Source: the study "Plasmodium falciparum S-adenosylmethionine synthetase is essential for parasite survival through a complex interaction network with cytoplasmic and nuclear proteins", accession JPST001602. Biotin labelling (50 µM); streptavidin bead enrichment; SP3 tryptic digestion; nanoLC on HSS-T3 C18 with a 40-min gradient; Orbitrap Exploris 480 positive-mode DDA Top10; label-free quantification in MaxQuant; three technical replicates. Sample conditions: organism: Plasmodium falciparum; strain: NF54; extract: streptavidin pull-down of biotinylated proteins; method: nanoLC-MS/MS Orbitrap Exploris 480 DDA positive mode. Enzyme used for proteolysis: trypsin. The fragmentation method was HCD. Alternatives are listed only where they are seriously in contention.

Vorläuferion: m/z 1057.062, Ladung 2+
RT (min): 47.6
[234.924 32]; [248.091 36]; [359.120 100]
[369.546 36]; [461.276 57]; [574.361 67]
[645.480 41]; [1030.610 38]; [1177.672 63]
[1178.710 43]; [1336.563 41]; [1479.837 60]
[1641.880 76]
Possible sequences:
* DDQIYTSLFIETIISVQK (probable)
Modified residues: none
Elemental formula: C96H153N21O32
Matched intensity: 58%
Cleavages seen: 6 of 17
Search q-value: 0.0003
Residues whose order the peaks leave open: D1-Q3, Y5-L8, I10-I13, S15-K18
What each peak is:
359.12,b3
461.28,y4
574.36,y5
1030.61,y9
1177.67,y10
1641.88,y14